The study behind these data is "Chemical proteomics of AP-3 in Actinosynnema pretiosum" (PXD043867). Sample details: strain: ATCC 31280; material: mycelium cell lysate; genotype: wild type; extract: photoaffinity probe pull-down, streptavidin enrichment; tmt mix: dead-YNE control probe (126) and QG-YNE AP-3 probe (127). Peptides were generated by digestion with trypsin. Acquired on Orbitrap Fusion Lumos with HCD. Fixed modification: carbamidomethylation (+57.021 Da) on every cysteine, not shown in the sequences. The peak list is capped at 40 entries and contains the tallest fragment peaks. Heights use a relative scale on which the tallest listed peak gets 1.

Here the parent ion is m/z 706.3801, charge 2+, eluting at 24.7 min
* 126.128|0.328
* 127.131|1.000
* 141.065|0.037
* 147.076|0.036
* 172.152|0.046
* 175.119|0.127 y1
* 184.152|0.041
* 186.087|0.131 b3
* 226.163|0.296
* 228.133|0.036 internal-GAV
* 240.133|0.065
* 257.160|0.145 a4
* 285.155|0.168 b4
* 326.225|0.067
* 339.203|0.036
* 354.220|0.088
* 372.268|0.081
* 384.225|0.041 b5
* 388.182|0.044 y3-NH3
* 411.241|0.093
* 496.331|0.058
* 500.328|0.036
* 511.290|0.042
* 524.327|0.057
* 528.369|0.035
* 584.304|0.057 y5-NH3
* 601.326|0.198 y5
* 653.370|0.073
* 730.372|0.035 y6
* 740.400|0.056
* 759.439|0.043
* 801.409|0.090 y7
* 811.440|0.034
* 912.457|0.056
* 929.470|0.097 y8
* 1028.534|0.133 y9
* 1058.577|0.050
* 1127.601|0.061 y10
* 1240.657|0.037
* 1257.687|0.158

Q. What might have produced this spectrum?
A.
  GGAVVVQAEPVTER (99%)